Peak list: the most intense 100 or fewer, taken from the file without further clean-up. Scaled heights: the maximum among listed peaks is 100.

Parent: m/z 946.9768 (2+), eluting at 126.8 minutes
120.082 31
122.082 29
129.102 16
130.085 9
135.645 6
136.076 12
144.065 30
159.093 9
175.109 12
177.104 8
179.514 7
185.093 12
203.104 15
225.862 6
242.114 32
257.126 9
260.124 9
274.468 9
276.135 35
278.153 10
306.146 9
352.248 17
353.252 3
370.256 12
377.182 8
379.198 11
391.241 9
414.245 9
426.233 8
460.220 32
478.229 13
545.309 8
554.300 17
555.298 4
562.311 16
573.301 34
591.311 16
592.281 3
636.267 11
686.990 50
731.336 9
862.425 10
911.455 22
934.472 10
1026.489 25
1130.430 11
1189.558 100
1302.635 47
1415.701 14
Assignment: TTGFALIYDTQQYLMK
Confidence in the match: 0.99
Mods: none
Chemical formula: C87H133N19O26S
Calculated mass: 1891.9390 Da
Error: +0.0 ppm
Matched intensity: 65%
Bonds covered: 10 of 15
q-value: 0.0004
Organism: Paramecium tetraurelia
Neutral mass: 1891.939 Da
Order not shown by the fragments: F4-A5, T10-Q12, M15-K16
Identified fragments:
- 120.08: imm F
- 129.10: y1-H2O
- 130.09: y1-NH3
- 136.08: imm Y
- 175.11: a2
- 185.09: b2-H2O
- 203.10: b2
- 242.11: b3-H2O
- 257.13: int. QQ
- 260.12: b3
- 276.14: int. GFA
- 278.15: y2
- 306.15: int. TGF
- 377.18: int. TGFA
- 391.24: y3
- 460.22: b5-H2O
- 478.23: b5
- 554.30: y4
- 555.30: y4 iso1
- 573.30: b6-H2O
- 591.31: b6
- 911.46: y7
- 1026.49: y8
- 1189.56: y9
- 1302.64: y10
- 1415.70: y11

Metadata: Species of origin: Paramecium tetraurelia. The study examines the role of the Spt4-Spt5 elongation complex in germline non-coding transcription during meiosis in Paramecium tetraurelia. Cells expressing 3xFLAG-tagged Spt4mB or Spt5m, and control cells, were harvested at the start of the sexual cycle, and anti-FLAG pull-downs were analysed by mass spectrometry to identify interacting proteins. Sample details: material: whole-cell extract; time: beginning of sexual cycle (meiosis); medium: WGP medium, then starved; extract: anti-FLAG immunoprecipitate. Protein digestion was performed with trypsin. Source instrument: Q Exactive.